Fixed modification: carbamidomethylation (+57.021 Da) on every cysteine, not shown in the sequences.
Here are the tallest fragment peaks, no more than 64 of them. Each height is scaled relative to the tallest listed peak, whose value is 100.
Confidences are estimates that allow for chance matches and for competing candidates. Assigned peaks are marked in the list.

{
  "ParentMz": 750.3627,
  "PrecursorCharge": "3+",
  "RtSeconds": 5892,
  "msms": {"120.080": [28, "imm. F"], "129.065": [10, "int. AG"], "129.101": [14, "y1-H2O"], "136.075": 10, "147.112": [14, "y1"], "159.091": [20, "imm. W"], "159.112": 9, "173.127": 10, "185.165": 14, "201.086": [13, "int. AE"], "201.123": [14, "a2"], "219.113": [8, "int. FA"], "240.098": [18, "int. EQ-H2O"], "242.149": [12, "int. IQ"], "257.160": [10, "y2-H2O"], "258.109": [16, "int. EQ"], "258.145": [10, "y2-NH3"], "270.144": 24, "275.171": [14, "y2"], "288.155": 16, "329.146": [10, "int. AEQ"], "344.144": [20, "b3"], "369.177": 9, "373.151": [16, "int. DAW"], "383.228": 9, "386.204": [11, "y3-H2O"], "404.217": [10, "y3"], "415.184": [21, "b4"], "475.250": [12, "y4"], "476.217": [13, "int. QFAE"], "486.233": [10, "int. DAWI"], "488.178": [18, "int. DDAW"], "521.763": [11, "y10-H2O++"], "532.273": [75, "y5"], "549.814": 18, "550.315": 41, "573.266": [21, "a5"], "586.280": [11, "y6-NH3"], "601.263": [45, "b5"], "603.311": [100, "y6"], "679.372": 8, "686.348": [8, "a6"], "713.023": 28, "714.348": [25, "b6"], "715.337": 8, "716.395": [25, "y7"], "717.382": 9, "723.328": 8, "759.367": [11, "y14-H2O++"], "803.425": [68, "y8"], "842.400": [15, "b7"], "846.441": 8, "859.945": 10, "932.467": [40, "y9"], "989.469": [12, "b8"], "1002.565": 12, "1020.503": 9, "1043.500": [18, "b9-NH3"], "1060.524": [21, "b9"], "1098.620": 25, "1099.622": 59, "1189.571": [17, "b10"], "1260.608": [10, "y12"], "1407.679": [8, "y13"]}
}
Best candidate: LDDAWIQFAEQESIAGAEQK - 0.99
PTMs: none | Theoretical neutral mass: 2248.0648 Da | Precursor mass error: +0.7 ppm | Cleavages seen: 17 of 19 | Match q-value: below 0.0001 | Source protein: Beta-glucosidase-like sfr2 (KIW84_040807, A0A9D4X830) | Organism: Pisum sativum | Precursor neutral mass: 2248.066 Da

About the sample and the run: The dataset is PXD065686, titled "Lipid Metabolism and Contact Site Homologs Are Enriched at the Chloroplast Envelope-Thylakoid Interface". Organism: Lathyrus oleraceus. The proteins had been digested by trypsin. Instrument of acquisition: Orbitrap Eclipse.